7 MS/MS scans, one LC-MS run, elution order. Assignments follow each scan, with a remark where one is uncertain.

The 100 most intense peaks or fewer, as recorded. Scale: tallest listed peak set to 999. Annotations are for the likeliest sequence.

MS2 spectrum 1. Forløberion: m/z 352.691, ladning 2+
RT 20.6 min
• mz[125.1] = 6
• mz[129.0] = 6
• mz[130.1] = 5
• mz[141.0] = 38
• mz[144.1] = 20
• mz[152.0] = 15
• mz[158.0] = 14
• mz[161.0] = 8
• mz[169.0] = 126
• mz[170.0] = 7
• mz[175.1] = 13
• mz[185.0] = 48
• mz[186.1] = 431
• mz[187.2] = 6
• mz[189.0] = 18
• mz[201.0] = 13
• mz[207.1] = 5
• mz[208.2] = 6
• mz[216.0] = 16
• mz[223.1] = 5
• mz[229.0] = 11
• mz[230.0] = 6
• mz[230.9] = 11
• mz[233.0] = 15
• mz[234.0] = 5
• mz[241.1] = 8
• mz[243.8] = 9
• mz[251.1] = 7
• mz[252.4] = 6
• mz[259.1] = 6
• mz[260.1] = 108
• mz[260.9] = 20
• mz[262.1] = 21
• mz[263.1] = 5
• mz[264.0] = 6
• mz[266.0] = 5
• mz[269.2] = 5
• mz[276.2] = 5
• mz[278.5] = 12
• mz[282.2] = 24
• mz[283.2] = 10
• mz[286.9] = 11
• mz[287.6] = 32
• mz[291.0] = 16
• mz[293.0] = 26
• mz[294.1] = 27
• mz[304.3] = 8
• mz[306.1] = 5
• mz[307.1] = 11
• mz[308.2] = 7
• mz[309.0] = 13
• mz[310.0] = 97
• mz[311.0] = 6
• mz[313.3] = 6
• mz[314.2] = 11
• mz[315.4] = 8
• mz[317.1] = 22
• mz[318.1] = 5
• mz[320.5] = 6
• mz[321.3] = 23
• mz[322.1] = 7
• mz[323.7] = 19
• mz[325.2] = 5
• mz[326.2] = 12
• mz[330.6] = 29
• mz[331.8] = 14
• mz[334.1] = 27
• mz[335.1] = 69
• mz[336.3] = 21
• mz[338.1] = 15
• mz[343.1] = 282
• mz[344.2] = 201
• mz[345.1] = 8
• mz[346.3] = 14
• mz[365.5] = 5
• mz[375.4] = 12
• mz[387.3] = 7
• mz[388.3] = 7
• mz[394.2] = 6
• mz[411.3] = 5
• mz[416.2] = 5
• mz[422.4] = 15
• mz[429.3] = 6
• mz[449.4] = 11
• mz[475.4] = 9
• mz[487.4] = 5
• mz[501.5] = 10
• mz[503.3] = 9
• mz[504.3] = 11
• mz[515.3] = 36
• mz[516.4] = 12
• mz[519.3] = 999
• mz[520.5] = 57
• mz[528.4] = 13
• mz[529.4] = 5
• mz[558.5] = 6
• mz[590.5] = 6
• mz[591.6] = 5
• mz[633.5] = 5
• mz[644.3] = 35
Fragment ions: y(5) at 519.3 | b(2) at 186.1 | b(2)-NH3 at 169.0 | y(5)++ at 260.1 | y(5) M+1 at 520.5 | y(2) at 294.1 | y(6)++ at 317.1
Ranking: {"ANPGAFK": "55%"}

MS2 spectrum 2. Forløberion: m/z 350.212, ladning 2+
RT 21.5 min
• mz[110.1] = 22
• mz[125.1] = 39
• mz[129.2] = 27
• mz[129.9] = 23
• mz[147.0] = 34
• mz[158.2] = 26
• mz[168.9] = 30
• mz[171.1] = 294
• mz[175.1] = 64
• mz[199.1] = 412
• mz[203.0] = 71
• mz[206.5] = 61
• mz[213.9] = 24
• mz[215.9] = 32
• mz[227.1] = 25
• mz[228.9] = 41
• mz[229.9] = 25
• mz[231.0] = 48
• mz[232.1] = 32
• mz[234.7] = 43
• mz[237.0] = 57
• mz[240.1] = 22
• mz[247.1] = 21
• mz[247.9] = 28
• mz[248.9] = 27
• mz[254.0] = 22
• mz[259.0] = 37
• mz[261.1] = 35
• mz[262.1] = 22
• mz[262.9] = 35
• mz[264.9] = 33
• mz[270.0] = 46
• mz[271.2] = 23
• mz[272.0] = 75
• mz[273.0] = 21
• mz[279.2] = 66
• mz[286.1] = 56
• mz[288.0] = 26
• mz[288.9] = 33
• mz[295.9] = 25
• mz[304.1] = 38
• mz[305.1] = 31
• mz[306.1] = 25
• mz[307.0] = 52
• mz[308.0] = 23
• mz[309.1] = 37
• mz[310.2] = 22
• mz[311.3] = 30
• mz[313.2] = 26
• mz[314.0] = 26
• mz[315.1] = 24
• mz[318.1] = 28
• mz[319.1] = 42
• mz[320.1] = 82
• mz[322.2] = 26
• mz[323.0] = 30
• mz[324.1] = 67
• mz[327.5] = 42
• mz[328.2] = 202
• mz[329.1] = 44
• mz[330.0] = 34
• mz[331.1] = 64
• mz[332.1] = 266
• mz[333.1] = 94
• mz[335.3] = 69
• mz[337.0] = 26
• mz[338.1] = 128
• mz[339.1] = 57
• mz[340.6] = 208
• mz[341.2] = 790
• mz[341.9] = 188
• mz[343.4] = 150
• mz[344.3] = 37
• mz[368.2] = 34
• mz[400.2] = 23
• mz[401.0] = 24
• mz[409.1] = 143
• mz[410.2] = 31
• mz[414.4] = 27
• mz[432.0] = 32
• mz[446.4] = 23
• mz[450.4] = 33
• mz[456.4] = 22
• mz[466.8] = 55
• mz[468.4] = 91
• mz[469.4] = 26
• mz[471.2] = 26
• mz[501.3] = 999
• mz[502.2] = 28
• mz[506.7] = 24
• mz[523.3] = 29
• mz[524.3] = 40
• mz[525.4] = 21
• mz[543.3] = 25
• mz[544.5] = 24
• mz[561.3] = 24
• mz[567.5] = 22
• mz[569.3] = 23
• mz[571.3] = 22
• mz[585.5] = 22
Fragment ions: no ion series assigned
Ranking: unknown

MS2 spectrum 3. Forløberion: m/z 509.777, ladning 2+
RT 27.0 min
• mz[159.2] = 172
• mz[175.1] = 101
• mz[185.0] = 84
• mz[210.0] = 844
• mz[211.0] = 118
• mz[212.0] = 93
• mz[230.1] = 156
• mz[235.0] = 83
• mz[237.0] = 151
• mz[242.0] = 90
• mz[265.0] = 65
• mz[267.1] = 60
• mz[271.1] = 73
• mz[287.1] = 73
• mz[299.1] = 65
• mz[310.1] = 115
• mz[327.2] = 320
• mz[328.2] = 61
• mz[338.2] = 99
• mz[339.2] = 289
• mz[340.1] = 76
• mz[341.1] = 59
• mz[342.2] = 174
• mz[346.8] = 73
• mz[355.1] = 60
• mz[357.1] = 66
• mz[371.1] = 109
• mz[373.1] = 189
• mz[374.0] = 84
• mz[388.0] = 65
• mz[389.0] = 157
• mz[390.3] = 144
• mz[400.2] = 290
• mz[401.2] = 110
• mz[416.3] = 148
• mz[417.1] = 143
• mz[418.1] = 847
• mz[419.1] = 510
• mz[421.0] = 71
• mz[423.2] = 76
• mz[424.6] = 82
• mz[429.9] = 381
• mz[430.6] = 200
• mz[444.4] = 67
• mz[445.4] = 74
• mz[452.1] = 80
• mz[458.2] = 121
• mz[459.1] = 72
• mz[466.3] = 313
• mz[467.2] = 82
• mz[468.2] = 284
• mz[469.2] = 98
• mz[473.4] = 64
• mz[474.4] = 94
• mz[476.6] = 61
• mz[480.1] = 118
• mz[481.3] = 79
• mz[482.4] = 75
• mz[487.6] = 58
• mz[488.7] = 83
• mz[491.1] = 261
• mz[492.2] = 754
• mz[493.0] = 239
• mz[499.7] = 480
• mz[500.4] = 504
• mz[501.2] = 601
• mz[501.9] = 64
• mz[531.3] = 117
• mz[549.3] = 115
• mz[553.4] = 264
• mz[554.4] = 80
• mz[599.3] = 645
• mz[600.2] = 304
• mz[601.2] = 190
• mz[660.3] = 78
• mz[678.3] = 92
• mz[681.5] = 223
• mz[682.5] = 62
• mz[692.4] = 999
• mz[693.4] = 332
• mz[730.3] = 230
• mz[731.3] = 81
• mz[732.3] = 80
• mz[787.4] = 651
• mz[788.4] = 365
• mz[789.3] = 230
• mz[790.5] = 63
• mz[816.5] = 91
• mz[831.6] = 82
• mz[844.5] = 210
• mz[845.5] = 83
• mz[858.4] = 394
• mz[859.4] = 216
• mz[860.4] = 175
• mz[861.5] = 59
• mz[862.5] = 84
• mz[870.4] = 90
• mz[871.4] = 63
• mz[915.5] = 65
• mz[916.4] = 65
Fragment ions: y(5) at 692.4 | precursor-H2O++ at 501.2 | y(5) M+1 at 693.4 | b(3) at 327.2 | y(3) at 466.3 | b(5) at 553.4 | b(6) at 681.5 | b(7) at 844.5 | b(3)-NH3 at 310.1 | y(1) at 175.1 | y(2) at 338.2 | b(7) M+1 at 845.5 | y(3) M+1 at 467.2 | b(5) M+1 at 554.4 | y(5)++ at 346.8 | a(3) at 299.1 | b(6) M+1 at 682.5
Ranking: {"GLRPEQYR": "65%"}

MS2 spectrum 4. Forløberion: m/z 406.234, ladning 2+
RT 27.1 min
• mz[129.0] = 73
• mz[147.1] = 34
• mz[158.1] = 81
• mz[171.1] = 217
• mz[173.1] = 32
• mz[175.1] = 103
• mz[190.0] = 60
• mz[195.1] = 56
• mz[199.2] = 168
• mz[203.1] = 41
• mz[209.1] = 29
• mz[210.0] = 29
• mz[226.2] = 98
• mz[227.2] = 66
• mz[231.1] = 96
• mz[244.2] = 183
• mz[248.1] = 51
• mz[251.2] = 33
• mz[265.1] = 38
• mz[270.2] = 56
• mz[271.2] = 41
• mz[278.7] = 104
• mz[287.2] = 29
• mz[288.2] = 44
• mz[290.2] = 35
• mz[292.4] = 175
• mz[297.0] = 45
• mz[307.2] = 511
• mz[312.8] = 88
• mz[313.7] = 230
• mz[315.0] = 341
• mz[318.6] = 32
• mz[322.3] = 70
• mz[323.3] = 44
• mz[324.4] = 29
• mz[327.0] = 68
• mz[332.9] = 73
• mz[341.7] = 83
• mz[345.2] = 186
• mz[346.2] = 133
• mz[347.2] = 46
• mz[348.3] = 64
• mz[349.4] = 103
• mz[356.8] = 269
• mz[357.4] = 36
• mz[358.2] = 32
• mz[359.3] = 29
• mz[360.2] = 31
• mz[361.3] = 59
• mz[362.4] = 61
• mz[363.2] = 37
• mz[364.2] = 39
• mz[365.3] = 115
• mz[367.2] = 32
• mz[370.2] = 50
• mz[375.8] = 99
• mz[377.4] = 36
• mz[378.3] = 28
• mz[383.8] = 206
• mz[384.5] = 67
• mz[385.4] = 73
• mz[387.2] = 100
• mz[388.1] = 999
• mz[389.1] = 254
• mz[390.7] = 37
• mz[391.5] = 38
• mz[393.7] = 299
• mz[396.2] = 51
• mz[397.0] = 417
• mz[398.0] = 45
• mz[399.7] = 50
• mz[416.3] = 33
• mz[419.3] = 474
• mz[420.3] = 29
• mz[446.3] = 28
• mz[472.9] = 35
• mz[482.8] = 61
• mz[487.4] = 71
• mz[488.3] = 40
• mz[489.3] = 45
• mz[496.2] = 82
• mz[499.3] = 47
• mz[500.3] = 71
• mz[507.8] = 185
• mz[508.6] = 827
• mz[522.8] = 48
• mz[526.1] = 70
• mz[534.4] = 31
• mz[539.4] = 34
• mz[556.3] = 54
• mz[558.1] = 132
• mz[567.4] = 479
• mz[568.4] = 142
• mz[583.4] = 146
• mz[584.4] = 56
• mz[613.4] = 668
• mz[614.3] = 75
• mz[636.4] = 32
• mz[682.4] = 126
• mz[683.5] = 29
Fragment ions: y(5) at 613.4 | y(5)++ at 307.2 | y(3) at 419.3 | precursor-H2O++ at 397.0 | y(6)++ at 356.8 | a(2) at 171.1 | b(2) at 199.2 | y(4)++ at 278.7 | y(1) at 175.1 | y(1)-NH3 at 158.1 | y(5) M+1 at 614.3 | y(2) at 322.3 | y(4) at 556.3 | y(3) M+1 at 420.3
Ranking: {"VVGHPFR": "90%"}

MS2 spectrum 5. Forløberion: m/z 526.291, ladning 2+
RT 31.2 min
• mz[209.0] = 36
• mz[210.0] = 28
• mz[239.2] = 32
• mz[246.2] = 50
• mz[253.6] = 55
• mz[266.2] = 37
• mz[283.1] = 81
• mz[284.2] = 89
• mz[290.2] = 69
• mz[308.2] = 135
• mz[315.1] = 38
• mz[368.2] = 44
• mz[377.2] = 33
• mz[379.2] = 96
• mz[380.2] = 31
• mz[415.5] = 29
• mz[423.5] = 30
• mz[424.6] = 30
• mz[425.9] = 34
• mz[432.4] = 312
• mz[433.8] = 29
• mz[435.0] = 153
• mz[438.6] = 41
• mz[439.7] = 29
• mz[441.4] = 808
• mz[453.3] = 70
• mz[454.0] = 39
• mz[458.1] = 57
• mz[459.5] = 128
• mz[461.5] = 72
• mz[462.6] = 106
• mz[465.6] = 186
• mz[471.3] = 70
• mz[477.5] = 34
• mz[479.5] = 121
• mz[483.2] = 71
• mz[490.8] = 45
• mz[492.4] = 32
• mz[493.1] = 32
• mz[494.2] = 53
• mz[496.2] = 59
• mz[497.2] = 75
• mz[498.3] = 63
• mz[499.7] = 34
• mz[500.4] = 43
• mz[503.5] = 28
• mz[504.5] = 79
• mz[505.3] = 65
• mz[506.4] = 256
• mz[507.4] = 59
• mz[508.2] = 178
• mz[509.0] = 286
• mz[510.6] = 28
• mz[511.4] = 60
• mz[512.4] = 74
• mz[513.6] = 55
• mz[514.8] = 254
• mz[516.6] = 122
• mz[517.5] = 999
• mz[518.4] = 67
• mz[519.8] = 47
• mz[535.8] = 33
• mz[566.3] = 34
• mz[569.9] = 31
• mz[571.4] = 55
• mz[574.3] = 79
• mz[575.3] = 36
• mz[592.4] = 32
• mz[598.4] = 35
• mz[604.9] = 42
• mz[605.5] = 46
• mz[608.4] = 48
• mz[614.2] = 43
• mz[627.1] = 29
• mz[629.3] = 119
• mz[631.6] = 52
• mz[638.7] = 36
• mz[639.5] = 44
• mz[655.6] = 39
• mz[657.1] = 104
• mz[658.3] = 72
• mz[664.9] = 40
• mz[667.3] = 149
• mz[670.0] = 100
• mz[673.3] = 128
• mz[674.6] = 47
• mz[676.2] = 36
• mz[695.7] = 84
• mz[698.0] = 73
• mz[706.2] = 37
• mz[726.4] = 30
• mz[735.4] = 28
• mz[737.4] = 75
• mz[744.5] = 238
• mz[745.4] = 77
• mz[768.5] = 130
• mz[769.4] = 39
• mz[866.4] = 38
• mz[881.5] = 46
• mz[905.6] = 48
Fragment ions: precursor-H2O++ at 517.5 | y(7)++ at 441.4 | y(7)-H2O++ at 432.4 | y(6) at 744.5 | b(5)-H2O at 508.2 | b(3) at 308.2 | b(7) at 768.5 | y(5) at 673.3 | b(4) at 379.2 | y(2) at 284.2 | y(6) M+1 at 745.4 | b(3)-H2O at 290.2 | b(8) at 905.6 | y(7) at 881.5 | b(7) M+1 at 769.4 | y(2)-H2O at 266.2 | b(4) M+1 at 380.2 | y(6)-H2O at 726.4
Ranking: {"AVHAFLEHK": "95%"}

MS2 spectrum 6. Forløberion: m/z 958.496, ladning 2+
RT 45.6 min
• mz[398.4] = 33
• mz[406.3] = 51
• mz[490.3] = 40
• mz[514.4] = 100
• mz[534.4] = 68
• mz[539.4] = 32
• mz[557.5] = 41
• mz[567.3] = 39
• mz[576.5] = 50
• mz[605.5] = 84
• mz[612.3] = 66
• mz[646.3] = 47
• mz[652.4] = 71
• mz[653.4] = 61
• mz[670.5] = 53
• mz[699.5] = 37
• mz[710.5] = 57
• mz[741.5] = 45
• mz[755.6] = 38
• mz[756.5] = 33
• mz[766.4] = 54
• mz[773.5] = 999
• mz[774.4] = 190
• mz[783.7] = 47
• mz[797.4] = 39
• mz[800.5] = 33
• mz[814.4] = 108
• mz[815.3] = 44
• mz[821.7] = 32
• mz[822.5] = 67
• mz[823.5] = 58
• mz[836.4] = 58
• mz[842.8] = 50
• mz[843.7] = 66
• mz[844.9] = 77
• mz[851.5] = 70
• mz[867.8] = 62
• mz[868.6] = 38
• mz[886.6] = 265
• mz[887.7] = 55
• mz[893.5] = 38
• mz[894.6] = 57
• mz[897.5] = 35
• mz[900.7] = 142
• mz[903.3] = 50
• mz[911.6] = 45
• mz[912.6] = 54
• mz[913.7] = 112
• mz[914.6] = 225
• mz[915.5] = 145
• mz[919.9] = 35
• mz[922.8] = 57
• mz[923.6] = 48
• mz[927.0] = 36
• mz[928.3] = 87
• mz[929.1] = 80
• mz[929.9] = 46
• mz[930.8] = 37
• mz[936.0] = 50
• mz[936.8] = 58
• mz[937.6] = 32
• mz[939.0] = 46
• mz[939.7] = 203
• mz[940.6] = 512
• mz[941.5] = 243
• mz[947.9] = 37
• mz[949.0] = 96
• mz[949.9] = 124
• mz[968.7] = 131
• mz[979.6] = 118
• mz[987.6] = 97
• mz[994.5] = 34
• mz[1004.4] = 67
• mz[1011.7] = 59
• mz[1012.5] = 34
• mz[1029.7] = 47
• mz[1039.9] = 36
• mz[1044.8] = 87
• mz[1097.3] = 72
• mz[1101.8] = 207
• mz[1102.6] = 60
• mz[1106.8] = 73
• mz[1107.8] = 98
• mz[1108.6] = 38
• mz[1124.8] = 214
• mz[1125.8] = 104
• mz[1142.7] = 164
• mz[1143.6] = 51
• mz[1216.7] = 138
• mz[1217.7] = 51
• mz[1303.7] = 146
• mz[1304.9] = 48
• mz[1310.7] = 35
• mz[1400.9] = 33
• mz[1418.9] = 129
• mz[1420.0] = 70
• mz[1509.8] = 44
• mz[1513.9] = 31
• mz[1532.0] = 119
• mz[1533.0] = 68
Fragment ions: no ion series assigned
Ranking: none found

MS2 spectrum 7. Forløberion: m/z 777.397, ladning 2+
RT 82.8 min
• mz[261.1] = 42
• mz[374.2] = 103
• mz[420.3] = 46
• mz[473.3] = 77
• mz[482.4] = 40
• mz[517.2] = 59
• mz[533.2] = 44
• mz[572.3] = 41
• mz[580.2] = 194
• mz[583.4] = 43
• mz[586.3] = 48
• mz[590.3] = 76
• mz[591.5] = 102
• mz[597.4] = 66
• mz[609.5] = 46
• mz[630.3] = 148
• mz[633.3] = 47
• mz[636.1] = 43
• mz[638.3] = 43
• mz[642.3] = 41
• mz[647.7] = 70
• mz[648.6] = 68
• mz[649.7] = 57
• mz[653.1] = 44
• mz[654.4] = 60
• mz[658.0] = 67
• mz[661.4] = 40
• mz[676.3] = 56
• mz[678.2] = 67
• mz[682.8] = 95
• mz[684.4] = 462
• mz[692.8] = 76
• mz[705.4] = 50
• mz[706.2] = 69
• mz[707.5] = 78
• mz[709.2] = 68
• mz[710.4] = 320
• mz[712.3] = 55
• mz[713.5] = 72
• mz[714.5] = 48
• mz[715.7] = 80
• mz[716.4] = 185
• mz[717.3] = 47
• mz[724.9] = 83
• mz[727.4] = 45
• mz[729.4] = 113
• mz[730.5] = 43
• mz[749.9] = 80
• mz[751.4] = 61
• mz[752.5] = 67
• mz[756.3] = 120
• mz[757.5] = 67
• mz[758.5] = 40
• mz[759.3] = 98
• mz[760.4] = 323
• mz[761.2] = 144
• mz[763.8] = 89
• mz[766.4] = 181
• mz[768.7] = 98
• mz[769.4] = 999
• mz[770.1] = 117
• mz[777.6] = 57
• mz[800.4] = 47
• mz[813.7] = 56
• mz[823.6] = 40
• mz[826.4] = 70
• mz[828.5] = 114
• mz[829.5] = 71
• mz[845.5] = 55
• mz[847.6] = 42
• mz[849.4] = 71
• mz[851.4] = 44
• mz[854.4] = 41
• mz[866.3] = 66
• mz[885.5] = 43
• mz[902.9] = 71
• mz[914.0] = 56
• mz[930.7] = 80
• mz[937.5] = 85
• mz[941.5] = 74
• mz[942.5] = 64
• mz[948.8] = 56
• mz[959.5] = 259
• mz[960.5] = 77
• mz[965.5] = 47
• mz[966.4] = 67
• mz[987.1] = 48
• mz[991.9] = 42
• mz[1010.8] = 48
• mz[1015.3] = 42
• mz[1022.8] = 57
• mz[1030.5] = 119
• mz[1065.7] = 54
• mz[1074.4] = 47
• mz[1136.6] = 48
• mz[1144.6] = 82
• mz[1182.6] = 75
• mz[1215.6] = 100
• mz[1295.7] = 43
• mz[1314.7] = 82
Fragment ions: no ion series assigned
Ranking: no peptide assigned

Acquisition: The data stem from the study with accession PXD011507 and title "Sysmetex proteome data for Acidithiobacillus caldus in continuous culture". Species: Acidithiobacillus caldus. Conditions of this sample: strain: DSM 8584; genome: GCF_000175575.2; setting: axenic continuous culture, 38 °C; medium: Mackintosh basal salt medium with 5 mM potassium tetrathionate, pH 2.0. Proteolysis: trypsin. Spectra were recorded on LTQ Orbitrap Elite using CID fragmentation. Fragment m/z values are accurate only to about 0.5.